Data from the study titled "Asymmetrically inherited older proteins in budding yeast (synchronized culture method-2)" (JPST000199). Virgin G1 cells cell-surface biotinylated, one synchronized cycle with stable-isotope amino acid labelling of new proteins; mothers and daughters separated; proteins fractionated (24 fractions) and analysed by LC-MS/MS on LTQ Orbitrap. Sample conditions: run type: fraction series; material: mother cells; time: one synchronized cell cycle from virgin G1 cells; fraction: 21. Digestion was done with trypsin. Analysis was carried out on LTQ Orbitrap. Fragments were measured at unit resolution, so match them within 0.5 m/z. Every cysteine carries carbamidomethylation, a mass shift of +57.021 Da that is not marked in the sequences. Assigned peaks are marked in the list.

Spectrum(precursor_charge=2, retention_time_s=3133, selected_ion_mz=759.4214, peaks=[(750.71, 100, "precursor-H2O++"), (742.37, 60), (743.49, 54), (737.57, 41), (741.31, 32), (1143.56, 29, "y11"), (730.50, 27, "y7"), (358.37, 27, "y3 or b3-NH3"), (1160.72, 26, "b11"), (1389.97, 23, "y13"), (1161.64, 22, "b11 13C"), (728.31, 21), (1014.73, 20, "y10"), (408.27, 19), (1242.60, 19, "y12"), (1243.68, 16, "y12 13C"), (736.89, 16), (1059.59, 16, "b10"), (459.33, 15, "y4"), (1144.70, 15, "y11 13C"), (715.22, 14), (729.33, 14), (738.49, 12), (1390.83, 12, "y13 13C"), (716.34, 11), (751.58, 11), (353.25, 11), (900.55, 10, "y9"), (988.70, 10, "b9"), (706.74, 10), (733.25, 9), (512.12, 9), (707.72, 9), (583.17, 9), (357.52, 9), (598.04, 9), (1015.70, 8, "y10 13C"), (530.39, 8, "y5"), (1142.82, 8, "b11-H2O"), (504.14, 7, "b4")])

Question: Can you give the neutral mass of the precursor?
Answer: A neutral mass of 1516.828 Da follows from (m/z − 1.00728) × 2.

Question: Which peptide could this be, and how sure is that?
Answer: KFVENGISIATPNK 0.99

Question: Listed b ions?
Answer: b4, b9, b10 and b11.